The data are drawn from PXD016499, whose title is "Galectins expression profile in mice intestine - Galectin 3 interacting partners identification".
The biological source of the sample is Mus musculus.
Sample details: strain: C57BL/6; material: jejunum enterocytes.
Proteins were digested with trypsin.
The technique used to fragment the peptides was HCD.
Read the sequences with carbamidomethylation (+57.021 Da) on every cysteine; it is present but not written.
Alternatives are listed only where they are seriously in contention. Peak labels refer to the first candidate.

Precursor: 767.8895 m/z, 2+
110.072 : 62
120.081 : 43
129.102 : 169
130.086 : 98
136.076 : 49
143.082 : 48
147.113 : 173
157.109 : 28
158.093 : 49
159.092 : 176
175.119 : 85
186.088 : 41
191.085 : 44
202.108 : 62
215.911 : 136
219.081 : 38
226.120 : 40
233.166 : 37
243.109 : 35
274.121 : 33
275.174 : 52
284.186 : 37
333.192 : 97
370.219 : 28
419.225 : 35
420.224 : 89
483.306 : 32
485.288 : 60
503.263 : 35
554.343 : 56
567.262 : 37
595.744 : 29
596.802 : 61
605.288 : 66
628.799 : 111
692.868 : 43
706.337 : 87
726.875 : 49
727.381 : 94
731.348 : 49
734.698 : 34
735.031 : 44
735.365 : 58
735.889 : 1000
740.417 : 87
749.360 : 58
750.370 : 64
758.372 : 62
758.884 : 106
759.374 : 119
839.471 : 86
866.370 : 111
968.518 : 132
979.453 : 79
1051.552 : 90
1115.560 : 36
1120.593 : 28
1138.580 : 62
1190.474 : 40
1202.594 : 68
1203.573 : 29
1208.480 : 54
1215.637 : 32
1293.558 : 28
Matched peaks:
- y1 +K, 147.113
- y2 +W, 333.192
- y3 +S, 420.224
- y4 +M[Oxidation], 567.262
- b3 +RNV, 370.219
- b4 +L, 483.306
- b5 +A, 554.343
- b7 +GE, 740.417
- b8 +V, 839.471
- b9 +E, 968.518
- b10 +M[Oxidation], 1115.560
- b11 +S, 1202.594
- y1-H2O, 129.102
- y1-NH3, 130.086
- y4-CH4SO, 503.263
- b10-CH4SO, 1051.552
- precursor-CH4SO^2+, 735.889
- precursor-H2O^2+, 758.884
- precursor-NH3^2+, 759.374
- immonium W, 159.092
First choice: RNVLAGEVEM[Oxidation]SWK
Confidence: 99%
Mods: oxidation on M10 | Molecular formula: C66H107N19O21S | Monoisotopic mass: 1533.7610 Da | Precursor mass error: +2.3 ppm | Matched intensity: 53% | Bonds covered: 9 of 12 | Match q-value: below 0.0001 | Source protein: Villin-1 (Vil1, Q62468) | Protein positions: 146-158 | Species: Mus musculus